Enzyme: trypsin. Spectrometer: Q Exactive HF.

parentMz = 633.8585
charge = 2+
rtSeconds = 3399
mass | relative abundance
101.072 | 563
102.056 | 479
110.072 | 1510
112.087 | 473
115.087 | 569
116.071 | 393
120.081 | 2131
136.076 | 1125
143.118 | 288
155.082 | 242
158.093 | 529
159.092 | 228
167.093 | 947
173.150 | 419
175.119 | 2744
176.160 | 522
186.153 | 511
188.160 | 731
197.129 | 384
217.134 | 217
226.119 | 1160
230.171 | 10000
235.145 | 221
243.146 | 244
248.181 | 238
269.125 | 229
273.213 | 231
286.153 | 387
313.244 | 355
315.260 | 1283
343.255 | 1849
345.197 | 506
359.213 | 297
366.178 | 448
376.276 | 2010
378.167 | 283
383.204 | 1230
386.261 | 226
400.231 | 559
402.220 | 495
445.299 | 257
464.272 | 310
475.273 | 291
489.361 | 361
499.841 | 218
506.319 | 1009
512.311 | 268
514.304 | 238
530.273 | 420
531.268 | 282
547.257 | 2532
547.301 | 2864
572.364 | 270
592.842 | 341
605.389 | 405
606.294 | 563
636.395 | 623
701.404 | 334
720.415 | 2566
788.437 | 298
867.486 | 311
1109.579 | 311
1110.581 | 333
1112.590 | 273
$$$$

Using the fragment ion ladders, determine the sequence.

The uncharged mass of the precursor at m/z 633.8585 (2+) is 1265.702 Da.

With water plus a proton (19.018) as the starting point, the y ladder from the C-terminus reads:
y1 175.119: +156.101 = R
y3 400.231: +225.112 = a gap that fits P + Q (order open)
y4 547.301: +147.070 = F
Whole peptide (MH+) minus the last y ion: 719.41 = a gap (residues unknown)

b ladder, starting at 1.007 for a proton, read from the N-terminus:
b1 343.255: +342.248 = L/I with the terminal +229.16
b2 506.319: +163.064 = Y
b3 605.389: +99.070 = V
b4 720.415: +115.026 = D
b5 867.486: +147.071 = F
Mass difference, last b ion to MH+ minus H2O: 381.21 = a gap (residues unknown)

That gives [TMT6plex]-LYVDF[gap 225.112]R; these steps do not settle the rest. L = Leu or Ile.

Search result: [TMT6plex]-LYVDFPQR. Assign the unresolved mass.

- PQ: calculated 225.111, observed 225.112
The whole peptide comes to 1265.697 Da, against 1265.702 measured.

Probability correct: 98%
Annotated peaks: 101.072 Q immonium | 112.087 R-NH3 immonium | 120.081 F immonium | 136.076 Y immonium | 158.093 y1-NH3 | 175.119 y1 | 230.171 tag ion | 286.153 y2-NH3 | 315.260 a1 | 343.255 b1 | 378.167 YVD internal | 383.204 y3-NH3 | 400.231 y3 | 506.319 b2 | 530.273 y4-NH3 | 547.301 y4 | 605.389 b3 | 720.415 b4 | 867.486 b5